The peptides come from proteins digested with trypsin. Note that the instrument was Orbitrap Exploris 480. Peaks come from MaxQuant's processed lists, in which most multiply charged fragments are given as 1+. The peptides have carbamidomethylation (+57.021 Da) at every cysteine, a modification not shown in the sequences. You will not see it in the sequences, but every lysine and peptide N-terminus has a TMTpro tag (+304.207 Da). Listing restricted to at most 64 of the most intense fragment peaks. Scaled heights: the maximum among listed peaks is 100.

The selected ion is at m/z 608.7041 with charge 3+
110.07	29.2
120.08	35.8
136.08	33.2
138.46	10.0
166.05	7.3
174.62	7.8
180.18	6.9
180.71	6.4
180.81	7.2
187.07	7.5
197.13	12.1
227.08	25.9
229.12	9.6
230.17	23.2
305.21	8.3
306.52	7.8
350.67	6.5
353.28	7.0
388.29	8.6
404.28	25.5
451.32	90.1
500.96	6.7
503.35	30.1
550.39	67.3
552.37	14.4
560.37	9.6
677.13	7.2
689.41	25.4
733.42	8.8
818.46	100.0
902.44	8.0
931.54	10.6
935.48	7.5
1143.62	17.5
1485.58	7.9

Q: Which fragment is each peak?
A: {"187.07": "internal GE", "305.21": "tag ion", "404.28": "b1", "451.32": "y1", "503.35": "b2", "550.39": "y2", "560.37": "b3", "689.41": "b4", "818.46": "b5", "931.54": "b6", "1143.62": "b8-H2O"}

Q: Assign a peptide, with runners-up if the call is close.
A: VVGEEIETIVK, 99%

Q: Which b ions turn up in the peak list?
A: b1, b2, b3, b4, b5 and b6.

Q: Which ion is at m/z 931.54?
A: Ion: b6. m/z: 931.54. Corresponds to the first 6 residues (VVGEEI), charge 1+.

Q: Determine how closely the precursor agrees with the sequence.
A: Against the calculated m/z of 608.7040, the error is +0.2 ppm.

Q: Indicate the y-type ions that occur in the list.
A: y1 and y2.